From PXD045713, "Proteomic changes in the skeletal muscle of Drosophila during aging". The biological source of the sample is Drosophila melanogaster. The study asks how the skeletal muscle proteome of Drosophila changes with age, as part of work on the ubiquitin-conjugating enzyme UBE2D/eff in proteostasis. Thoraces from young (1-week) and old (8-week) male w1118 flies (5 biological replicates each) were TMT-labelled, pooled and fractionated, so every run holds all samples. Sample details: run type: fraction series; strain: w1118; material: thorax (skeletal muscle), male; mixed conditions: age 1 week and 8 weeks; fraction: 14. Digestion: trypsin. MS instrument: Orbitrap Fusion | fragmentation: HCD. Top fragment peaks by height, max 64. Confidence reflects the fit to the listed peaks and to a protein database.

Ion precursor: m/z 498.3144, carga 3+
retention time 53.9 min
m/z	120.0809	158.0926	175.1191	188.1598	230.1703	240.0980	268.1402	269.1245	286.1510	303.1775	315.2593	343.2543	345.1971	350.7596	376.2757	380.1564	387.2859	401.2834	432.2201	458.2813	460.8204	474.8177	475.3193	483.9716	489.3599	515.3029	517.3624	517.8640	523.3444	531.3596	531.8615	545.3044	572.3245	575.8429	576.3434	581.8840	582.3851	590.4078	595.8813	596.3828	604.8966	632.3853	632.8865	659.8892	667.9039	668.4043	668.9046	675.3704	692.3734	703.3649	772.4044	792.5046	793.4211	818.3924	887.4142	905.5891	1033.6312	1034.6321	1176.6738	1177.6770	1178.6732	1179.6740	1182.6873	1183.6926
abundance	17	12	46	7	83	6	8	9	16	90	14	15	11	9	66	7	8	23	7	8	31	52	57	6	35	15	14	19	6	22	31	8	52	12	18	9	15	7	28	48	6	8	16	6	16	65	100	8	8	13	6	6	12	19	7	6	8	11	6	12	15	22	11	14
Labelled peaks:
175.1191: y1
303.1775: y2
432.2201: y3
545.3044: y4
692.3734: y5
793.4211: y6
575.8429: y7(2+)
343.2543: b1
350.7596: b2(2+)
401.2834: b3(2+)
474.8177: b4(2+)
531.3596: b5(2+)
595.8813: b6(2+)
158.0926: y1-17
286.1510: y2-17
315.2593: a1
120.0809: imm F
230.1703: intact tag
475.3193: b4(2+)+i
Hits:
1. (tmt)-IK(tmt)TFIEQR, probability 0.99
PTMs: a TMT 6/10/11-plex tag on the N-terminus and a TMT 6/10/11-plex tag on K2
Monoisotopic mass: 1491.9179 Da
Precursor error: +2.3 ppm
Share of listed intensity explained: 39%
Bonds covered: 7 of 7
Observed mass: 1491.921 Da